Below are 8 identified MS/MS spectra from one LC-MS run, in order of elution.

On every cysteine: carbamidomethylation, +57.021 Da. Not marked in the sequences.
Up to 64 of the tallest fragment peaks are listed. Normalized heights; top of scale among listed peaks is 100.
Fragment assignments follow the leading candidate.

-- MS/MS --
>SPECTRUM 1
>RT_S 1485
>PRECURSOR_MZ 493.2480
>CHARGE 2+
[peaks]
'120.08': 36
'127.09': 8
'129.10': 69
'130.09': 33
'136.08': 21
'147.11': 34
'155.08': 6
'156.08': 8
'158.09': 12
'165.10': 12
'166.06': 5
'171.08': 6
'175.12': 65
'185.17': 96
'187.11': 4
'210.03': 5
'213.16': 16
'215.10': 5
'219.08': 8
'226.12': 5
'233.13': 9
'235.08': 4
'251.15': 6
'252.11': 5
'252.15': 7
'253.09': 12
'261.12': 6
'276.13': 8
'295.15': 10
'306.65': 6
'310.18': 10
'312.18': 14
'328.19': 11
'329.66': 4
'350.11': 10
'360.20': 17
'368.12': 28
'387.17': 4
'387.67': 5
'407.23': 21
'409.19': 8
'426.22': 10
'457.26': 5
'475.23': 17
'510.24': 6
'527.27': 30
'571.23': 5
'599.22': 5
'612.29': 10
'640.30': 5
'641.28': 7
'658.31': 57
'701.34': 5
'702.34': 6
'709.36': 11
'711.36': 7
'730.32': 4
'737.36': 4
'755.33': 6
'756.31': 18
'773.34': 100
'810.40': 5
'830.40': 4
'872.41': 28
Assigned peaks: y1+ +R at 175.12, y2+ +H at 312.18, y3+ +N at 426.22, y4+ +T at 527.27, y5+ +M at 658.31, y5++ at 329.66, y6+ +D at 773.34, y6++ at 387.17, y7+ +V at 872.41, b2+ +IV at 213.16, b3+ +D at 328.19, y1-NH3+ at 158.09, y2-NH3+ at 295.15, y3-NH3+ at 409.19, y4-NH3+ at 510.24, y5-H2O+ at 640.30, y5-NH3+ at 641.28, y6-H2O+ at 755.33, y6-NH3+ at 756.31, b3-H2O+ at 310.18, a2+ at 185.17, internal-VD-CO at 187.11, internal-VD at 215.10, internal-NH at 252.11
Plausible peptides:
#1 IVDMTNHR, 99%
Precursor error: +0.4 ppm; Bonds covered: 7 of 7; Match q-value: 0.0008

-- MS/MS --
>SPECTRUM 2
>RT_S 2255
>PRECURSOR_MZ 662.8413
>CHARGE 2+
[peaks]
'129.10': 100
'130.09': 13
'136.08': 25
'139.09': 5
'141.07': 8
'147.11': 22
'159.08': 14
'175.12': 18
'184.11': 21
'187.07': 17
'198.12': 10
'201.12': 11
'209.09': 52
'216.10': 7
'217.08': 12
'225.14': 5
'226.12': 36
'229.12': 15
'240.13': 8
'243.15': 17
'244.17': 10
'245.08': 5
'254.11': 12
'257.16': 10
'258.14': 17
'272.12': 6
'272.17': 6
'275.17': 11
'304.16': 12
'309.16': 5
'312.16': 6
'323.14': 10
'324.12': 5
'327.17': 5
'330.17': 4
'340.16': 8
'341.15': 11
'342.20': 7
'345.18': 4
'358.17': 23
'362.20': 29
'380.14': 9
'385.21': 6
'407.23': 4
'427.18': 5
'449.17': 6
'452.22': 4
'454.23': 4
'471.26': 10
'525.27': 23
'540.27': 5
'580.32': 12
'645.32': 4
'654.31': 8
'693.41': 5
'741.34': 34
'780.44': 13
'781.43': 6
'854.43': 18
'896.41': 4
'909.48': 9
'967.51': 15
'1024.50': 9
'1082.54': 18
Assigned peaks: y1+ +K at 147.11, y2+ +Q at 275.17, y3+ +S at 362.20, y4+ +Y at 525.27, y5+ +E at 654.31, y6+ +S at 741.34, y7+ +I at 854.43, y8+ +L at 967.51, y9+ +D at 1082.54, b2+ +NK at 243.15, b3+ +D at 358.17, b4+ +L at 471.26, y1-H2O+ at 129.10, y1-NH3+ at 130.09, y2-H2O+ at 257.16, y2-NH3+ at 258.14, y3-NH3+ at 345.18, b2-H2O+ at 225.14, b2-NH3+ at 226.12, b3-H2O+ at 340.16, b3-NH3+ at 341.15, b4-NH3+ at 454.23, internal-IS at 201.12, internal-SQ at 216.10, internal-SE at 217.08, internal-DL at 229.12, internal-ISE-H2O at 312.16, internal-ISE at 330.17, internal-DLI at 342.20, internal-SEY at 380.14, immonium Y at 136.08
Plausible peptides:
#1 NKDLISEYSQK, 99%
Precursor error: +0.8 ppm; Bonds covered: 9 of 10; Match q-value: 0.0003

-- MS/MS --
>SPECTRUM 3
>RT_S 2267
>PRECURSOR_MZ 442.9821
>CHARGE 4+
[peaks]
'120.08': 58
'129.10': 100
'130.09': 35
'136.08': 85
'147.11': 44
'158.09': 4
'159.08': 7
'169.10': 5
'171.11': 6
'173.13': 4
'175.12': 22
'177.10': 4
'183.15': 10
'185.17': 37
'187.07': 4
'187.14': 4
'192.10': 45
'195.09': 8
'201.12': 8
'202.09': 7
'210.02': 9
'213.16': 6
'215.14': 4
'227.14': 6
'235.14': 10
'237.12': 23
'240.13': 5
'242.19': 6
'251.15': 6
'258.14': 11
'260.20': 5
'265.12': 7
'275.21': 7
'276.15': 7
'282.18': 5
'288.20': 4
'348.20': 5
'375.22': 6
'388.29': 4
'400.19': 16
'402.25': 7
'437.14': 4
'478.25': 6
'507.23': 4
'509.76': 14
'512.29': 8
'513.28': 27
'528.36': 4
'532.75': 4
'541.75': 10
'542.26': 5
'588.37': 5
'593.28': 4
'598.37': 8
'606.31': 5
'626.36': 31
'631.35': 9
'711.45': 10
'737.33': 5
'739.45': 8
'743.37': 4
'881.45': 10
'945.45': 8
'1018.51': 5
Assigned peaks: y1+ +K at 147.11, y2+ +E at 276.15, y3+ +V at 375.22, y4+ +H at 512.29, y9+ at 945.45, y10++ +H at 541.75, b2+ +IV at 213.16, y1-H2O+ at 129.10, y1-NH3+ at 130.09, y2-H2O+ at 258.14, y9-CH4SO+ at 881.45, y10-CH4SO+ at 1018.51, y10-CH4SO++ at 509.76, y10-H2O++ at 532.75, a2+ at 185.17, internal-PLH at 348.20, immonium Y at 136.08
Plausible peptides:
#1 IVYTPLHGTGAM[Oxidation]HVEK, 90%
Precursor error: +0.8 ppm; Bonds covered: 7 of 15; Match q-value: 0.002

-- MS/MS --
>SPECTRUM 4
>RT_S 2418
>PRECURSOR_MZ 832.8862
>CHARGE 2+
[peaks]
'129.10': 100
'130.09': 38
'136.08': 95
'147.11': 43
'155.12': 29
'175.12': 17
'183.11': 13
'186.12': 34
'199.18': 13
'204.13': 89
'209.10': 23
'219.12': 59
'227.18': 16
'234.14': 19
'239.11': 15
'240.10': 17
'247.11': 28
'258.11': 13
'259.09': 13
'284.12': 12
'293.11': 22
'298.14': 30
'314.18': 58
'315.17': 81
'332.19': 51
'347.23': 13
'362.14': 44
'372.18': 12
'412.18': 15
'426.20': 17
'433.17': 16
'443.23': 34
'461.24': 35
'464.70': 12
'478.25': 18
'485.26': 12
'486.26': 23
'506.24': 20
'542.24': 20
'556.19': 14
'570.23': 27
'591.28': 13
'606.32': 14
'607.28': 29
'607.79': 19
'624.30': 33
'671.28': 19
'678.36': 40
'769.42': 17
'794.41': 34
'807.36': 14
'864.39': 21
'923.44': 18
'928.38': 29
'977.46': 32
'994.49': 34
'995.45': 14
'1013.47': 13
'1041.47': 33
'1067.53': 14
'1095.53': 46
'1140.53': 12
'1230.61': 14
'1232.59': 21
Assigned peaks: y1+ +K at 147.11, y2+ +G at 204.13, y3+ +Q at 332.19, y4+ +E at 461.24, y5+ +Y at 624.30, y7+ +GL at 794.41, y8+ +E at 923.44, y9+ +A at 994.49, y10+ +T at 1095.53, y11+ +H at 1232.59, b2+ +M[Oxidation]V at 247.11, b3+ +D at 362.14, b4+ +A at 433.17, b5+ +H at 570.23, b6+ +T at 671.28, b9+ +AEG at 928.38, b9++ at 464.70, b10+ +L at 1041.47, y1-H2O+ at 129.10, y1-NH3+ at 130.09, y2-H2O+ at 186.12, y3-H2O+ at 314.18, y3-NH3+ at 315.17, y4-H2O+ at 443.23, y9-NH3+ at 977.46, y11-H2O++ at 607.79, b2-CH4SO+ at 183.11, b3-CH4SO+ at 298.14, b5-CH4SO+ at 506.24, b6-CH4SO+ at 607.28, b9-CH4SO+ at 864.39, b11-CH4SO+ at 1140.53, a2+ at 219.12, a5+ at 542.24, a10+ at 1013.47, internal-AH at 209.10, internal-HT at 239.11, internal-EQ-H2O at 240.10, internal-EQ at 258.11, internal-YE at 293.11, immonium Y at 136.08
Plausible peptides:
#1 M[Oxidation]VDAHTAEGLYEQGK, 99%
Precursor error: +4.0 ppm; Bonds covered: 13 of 14; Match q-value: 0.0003

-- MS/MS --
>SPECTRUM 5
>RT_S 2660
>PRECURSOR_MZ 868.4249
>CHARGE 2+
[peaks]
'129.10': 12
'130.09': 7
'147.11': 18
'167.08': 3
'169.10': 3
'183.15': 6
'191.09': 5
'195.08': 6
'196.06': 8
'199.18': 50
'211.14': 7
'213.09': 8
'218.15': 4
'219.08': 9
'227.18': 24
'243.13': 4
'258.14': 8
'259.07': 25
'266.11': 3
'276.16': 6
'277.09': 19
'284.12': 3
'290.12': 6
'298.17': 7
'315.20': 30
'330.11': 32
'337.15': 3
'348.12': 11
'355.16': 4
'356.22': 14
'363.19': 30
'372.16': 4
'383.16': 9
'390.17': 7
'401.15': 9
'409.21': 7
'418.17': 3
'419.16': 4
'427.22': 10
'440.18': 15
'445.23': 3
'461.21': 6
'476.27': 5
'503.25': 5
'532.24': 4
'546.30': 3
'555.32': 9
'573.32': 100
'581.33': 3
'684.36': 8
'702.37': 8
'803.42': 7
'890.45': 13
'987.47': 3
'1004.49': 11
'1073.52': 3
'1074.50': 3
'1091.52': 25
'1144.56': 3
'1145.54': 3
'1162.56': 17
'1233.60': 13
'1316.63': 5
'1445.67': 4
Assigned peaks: y1+ +K at 147.11, y2+ +E at 276.16, y3+ +S at 363.19, y4+ +L at 476.27, y5+ +P at 573.32, y6+ +E at 702.37, y7+ +T at 803.42, y8+ +S at 890.45, y9+ +N at 1004.49, y10+ +S at 1091.52, y11+ +A at 1162.56, y12+ +A at 1233.60, b2+ +LI at 227.18, b3+ +E at 356.22, b4+ +M[Oxidation] at 503.25, y1-H2O+ at 129.10, y1-NH3+ at 130.09, y2-H2O+ at 258.14, y5-H2O+ at 555.32, y6-H2O+ at 684.36, y9-NH3+ at 987.47, y10-H2O+ at 1073.52, y10-NH3+ at 1074.50, y11-H2O+ at 1144.56, y13-CH4SO+ at 1316.63, y14-CH4SO+ at 1445.67, b6-CH4SO+ at 581.33, a2+ at 199.18, internal-PL-CO at 183.15, internal-M[Oxidation]A-CO at 191.09, internal-PL at 211.14, internal-M[Oxidation]A at 219.08, internal-IE at 243.13, internal-EM[Oxidation]-H2O at 259.07, internal-EM[Oxidation] at 277.09, internal-M[Oxidation]AA at 290.12, internal-PLS at 298.17, internal-EM[Oxidation]A-H2O at 330.11, internal-EM[Oxidation]A at 348.12, internal-IEM[Oxidation] at 390.17, internal-EM[Oxidation]AA at 419.16, internal-EPLS at 427.22, internal-IEM[Oxidation]A at 461.21
Plausible peptides:
#1 LIEM[Oxidation]AASNSTEPLSEK, 99%
Precursor error: +0.4 ppm; Bonds covered: 14 of 15; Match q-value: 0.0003

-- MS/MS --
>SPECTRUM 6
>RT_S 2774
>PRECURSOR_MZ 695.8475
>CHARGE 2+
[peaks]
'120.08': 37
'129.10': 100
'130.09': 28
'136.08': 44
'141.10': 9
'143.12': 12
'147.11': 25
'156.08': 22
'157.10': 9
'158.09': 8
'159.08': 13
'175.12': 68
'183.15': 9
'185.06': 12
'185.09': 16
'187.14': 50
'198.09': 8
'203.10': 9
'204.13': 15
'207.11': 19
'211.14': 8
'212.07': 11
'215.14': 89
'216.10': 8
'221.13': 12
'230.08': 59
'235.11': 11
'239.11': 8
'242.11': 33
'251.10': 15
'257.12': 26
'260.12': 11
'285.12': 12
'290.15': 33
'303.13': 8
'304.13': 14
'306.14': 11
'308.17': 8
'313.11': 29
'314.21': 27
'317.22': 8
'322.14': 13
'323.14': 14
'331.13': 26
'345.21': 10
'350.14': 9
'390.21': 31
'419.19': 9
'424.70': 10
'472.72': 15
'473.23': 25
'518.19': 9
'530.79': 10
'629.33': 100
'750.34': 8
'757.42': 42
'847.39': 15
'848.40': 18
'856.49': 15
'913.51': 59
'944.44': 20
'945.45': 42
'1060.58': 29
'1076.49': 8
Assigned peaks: y1+ +R at 175.12, y2+ +D at 290.15, y3+ +E at 419.19, y5+ +PI at 629.33, y6+ +K at 757.42, y7+ +V at 856.49, y8+ +G at 913.51, y9+ +F at 1060.58, y9++ at 530.79, b2+ +DN at 230.08, b3+ +T at 331.13, y1-NH3+ at 158.09, b2-H2O+ at 212.07, b3-H2O+ at 313.11, b5-NH3+ at 518.19, a3+ at 303.13, internal-TFG at 306.14, immonium F at 120.08
Plausible peptides:
#1 DNTFGVKPIEDR, 90%
Precursor error: -6.0 ppm; Bonds covered: 9 of 11; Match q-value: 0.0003

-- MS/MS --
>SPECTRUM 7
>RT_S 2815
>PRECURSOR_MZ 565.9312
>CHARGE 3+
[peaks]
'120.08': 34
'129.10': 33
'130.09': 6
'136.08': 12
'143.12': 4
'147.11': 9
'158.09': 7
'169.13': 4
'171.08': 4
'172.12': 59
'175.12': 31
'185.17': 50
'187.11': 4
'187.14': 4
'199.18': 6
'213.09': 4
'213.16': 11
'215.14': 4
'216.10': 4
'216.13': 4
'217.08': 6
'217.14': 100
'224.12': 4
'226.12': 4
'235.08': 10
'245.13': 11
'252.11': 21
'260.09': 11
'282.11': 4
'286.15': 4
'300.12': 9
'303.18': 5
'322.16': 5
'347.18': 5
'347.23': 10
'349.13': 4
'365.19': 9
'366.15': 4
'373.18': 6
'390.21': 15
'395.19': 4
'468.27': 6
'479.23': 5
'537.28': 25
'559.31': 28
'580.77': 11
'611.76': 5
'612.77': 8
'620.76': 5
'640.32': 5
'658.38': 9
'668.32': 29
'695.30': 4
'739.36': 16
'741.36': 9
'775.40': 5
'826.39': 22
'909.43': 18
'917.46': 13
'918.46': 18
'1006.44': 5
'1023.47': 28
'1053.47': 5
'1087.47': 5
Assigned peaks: y1+ +R at 175.12, y2+ +Q at 303.18, y3+ +S at 390.21, y4+ +F at 537.28, y5+ +M at 668.32, y6+ +A at 739.36, y7+ +S at 826.39, y9+ +NM[Oxidation] at 1087.47, y10++ +H at 612.77, b2+ +MI at 245.13, y1-NH3+ at 158.09, y2-NH3+ at 286.15, y3-NH3+ at 373.18, y8-CH4SO+ at 909.43, y9-CH4SO+ at 1023.47, y10-CH4SO++ at 580.77, a2+ at 217.14, internal-INH at 365.19, internal-NHN at 366.15, internal-INHN at 479.23, immonium F at 120.08
Plausible peptides:
#1 MIINHNM[Oxidation]SAMFSQR, 99%
Precursor error: +1.6 ppm; Bonds covered: 10 of 13; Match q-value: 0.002

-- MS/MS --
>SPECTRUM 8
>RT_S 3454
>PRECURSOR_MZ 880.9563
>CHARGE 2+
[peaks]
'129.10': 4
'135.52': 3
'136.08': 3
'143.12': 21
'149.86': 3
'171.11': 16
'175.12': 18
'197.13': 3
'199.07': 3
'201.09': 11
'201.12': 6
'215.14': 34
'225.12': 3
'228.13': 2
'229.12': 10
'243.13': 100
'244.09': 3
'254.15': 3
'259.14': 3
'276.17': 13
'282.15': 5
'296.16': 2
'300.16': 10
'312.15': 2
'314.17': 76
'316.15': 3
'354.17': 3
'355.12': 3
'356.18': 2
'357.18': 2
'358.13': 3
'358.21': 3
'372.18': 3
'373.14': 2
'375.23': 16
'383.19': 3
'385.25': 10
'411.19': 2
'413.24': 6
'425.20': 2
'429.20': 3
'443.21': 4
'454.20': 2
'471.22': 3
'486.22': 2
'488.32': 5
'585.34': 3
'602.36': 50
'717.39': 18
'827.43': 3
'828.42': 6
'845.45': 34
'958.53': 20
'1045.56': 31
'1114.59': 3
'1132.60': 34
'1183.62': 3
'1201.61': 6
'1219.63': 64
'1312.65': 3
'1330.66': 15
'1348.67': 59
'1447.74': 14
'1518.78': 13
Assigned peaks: y1+ +R at 175.12, y2+ +T at 276.17, y3+ +V at 375.23, y4+ +I at 488.32, y5+ +N at 602.36, y6+ +D at 717.39, y7+ +Q at 845.45, y8+ +I at 958.53, y9+ +S at 1045.56, y10+ +S at 1132.60, y11+ +S at 1219.63, y12+ +E at 1348.67, y13+ +V at 1447.74, y14+ +A at 1518.78, b2+ +LE at 243.13, b3+ +A at 314.17, b4+ +V at 413.24, y2-NH3+ at 259.14, y3-NH3+ at 358.21, y5-NH3+ at 585.34, y7-H2O+ at 827.43, y7-NH3+ at 828.42, y10-H2O+ at 1114.59, y11-H2O+ at 1201.61, y12-H2O+ at 1330.66, b2-H2O+ at 225.12, b3-H2O+ at 296.16, a2+ at 215.14, a4+ at 385.25, internal-AV-CO at 143.12, internal-AV at 171.11, internal-EA at 201.09, internal-SI at 201.12, internal-NI at 228.13, internal-VE at 229.12, internal-QD at 244.09, internal-EAV-H2O at 282.15, internal-EAV at 300.16, internal-VES at 316.15, internal-IQD at 357.18, internal-QDN at 358.13, internal-EAVE at 429.20, internal-IQDN at 471.22
Plausible peptides:
#1 LEAVESSSIQDNIVTR, 99%
Precursor error: +1.6 ppm; Bonds covered: 14 of 15; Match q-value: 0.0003

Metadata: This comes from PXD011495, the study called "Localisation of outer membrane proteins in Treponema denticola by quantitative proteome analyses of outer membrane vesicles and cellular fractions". Species sampled: Treponema denticola ATCC 35405. Sample details: strain: ATCC 35405. Enzymatic digestion was performed using trypsin. For these measurements the instrument was Q Exactive and fragmentation was done by HCD.